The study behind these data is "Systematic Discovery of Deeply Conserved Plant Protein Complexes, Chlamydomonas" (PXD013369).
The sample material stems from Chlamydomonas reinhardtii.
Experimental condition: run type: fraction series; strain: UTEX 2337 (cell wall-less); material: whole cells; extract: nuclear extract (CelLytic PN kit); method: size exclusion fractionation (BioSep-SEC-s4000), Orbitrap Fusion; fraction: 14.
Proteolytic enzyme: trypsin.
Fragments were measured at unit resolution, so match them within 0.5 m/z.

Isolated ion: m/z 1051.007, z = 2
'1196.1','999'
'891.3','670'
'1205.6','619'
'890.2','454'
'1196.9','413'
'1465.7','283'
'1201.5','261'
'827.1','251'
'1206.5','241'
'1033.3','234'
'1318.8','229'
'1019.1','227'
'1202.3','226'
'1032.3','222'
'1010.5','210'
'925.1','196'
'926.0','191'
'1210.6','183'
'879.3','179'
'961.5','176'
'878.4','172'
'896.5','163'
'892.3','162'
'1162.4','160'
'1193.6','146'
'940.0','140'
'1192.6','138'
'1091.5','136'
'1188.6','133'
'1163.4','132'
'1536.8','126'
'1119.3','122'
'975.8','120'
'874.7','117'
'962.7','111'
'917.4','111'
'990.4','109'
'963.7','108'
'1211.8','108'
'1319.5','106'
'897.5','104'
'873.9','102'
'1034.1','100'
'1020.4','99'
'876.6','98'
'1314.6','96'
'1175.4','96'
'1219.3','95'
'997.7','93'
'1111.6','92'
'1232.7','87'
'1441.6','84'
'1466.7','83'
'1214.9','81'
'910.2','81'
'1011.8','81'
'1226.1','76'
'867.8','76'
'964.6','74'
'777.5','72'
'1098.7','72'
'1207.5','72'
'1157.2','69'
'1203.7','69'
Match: SYVNTAM(ox)INTVNEM(ox)LAAAR
Confidence in the match: 0.99
Other contenders: nothing close
Mods: oxidation on M7 and oxidation on M14; Molecular formula: C87H145N25O31S2; Calculated monoisotopic mass: 2099.9980 Da; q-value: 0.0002; Protein match: Fe-assimilating protein 1 (h43, Q9LD42); Protein positions: 210-228
Assignments:
ion	m/z
y7	777.5
y8	891.3
y9	990.4
y10	1091.5
y11	1205.6
y12	1318.8
y13	1465.7
y14	1536.8
y16^2	876.6
b8	896.5
b9	1010.5
b10	1111.6
b11	1210.6
y11-17	1188.6
b8-18	878.4
b8-17	879.3
b11-18	1192.6
b11-17	1193.6
y8 isotope	892.3
b8 isotope	897.5
y11 isotope	1206.5
y13 isotope	1466.7